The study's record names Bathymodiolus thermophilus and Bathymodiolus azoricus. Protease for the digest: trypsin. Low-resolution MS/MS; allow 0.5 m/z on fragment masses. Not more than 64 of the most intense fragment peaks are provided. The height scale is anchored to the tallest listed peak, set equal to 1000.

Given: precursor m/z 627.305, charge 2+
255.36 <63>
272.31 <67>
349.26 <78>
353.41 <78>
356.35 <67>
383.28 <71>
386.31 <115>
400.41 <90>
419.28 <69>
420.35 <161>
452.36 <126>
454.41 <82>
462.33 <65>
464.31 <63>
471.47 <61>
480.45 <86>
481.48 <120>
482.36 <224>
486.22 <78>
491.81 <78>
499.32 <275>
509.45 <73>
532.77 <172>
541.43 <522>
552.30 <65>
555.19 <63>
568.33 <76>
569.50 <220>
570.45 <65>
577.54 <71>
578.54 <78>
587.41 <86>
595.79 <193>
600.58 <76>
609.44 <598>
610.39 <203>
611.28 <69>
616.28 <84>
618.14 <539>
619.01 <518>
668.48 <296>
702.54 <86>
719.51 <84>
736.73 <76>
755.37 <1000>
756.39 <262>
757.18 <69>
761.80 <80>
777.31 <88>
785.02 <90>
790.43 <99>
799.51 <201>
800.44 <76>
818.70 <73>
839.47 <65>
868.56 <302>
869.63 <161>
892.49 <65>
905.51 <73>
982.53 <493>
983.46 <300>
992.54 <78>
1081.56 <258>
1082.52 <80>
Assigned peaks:
349.26,y3 +SDK
420.35,y4 +A
668.48,y6 +TM[Oxidation]
755.37,y7 +S
868.56,y8 +L
982.53,y9 +N
491.81,y9(2+)
1081.56,y10 +V
541.43,y10(2+)
272.31,b3 +TAV
386.31,b4 +N
499.32,b5 +L
905.51,b9
992.54,b10 +S
481.48,b5-H2O
482.36,b5-NH3
471.47,a5
618.14,prec-H2O(2+)
756.39,y7 iso1
869.63,y8 iso1
983.46,y9 iso1
1082.52,y10 iso1
Ranked matches: {"TAVNLSTM[Oxidation]ASDK": "99%"}
Formula: C50H88N14O21S | Monoisotopic mass: 1252.5969 Da | Intensity explained: 54% | Bonds covered: 8 of 11 | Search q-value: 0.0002